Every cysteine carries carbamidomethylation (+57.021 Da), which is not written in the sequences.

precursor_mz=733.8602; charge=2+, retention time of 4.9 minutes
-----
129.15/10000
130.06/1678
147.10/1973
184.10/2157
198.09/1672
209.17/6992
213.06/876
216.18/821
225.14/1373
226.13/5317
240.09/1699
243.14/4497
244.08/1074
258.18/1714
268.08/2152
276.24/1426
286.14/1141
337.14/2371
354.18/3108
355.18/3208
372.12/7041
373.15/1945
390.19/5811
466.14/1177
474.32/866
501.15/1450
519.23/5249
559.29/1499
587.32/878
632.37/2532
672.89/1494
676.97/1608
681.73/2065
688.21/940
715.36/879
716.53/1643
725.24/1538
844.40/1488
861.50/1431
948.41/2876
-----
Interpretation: NKEFSQTLENEK
Reliability: secure, 99%
Runners-up: none close
Mods: none; Precursor mass error: +0.7 ppm; Matched intensity: 63%; Observed mass: 1465.706 Da
Fragment assignments: y1-H2O = 129.15; y1 = 147.10; b2-H2O = 225.14; b2-NH3 = 226.13; b2 = 243.14; y2-H2O = 258.18; y2 = 276.24; b3-H2O = 354.18; b3-NH3 = 355.18; b3 = 372.12; y3 = 390.19; b4-H2O or y4-H2O = 501.15; y4 or b4 = 519.23; y5 = 632.37; y11^2+ = 676.97; y6-H2O = 715.36; y7-NH3 = 844.40; y7 = 861.50; y8 = 948.41

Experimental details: Proteins were digested with trypsin. For these measurements the instrument was Orbitrap Fusion Lumos. Fragment tolerance: 0.5 m/z.